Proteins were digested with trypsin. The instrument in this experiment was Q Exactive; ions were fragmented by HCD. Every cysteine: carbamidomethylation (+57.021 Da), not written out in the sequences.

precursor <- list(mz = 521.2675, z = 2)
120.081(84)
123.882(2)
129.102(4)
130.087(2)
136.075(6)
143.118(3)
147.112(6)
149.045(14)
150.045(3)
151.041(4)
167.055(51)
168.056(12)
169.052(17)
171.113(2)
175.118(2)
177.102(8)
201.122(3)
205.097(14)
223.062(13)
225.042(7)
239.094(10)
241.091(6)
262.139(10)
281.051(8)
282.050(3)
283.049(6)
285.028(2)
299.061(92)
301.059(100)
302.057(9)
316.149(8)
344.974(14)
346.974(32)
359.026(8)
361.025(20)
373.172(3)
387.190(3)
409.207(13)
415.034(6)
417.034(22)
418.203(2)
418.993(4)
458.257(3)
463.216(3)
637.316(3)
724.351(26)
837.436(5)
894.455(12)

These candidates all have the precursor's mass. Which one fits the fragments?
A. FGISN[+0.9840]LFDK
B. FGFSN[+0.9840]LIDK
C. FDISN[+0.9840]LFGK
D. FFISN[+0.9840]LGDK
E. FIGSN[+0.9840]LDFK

Answer: A
Totals of matched b and y ions: 8 for A, 5 for B, 3 for C, 3 for D and 5 for E.

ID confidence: 0.95
Peaks accounted for:
- 147.112: y1
- 262.139: y2
- 409.207: y3
- 637.316: y5
- 724.351: y6
- 837.436: y7
- 894.455: y8
- 205.097: b2
- 129.102: y1-H2O
- 130.087: y1-NH3
- 177.102: a2
- 316.149: internal ISN[+0.9840]
- 373.172: internal GISN[+0.9840]
- 463.216: internal SN[+0.9840]LF
- 120.081: Imm-F